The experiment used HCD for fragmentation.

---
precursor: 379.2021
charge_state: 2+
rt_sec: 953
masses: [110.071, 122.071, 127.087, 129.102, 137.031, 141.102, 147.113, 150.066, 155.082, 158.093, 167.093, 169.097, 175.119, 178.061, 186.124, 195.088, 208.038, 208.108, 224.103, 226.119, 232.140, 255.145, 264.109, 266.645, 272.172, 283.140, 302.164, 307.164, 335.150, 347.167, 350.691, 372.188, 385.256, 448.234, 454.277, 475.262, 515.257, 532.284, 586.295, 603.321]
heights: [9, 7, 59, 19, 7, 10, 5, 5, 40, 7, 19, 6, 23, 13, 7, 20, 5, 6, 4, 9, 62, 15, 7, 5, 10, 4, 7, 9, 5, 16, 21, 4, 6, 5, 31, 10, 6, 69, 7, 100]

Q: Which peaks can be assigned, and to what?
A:
175.119 → y1
232.140 → y2
347.167 → y3
475.262 → y4
532.284 → y5
266.645 → y5^2+
603.321 → y6
302.164 → y6^2+
350.691 → y7^2+
155.082 → b2
226.119 → b3
283.140 → b4
158.093 → y1-NH3
515.257 → y5-NH3
586.295 → y6-NH3
208.108 → b3-H2O
127.087 → a2
255.145 → a4
141.102 → int. PA-CO
169.097 → int. PA
186.124 → int. GK
372.188 → int. AGKD

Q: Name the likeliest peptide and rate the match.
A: GPAGKDGR
Reliability: 99%

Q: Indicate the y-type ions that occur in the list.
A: y1, y2, y3, y4, y5, y6 and y7.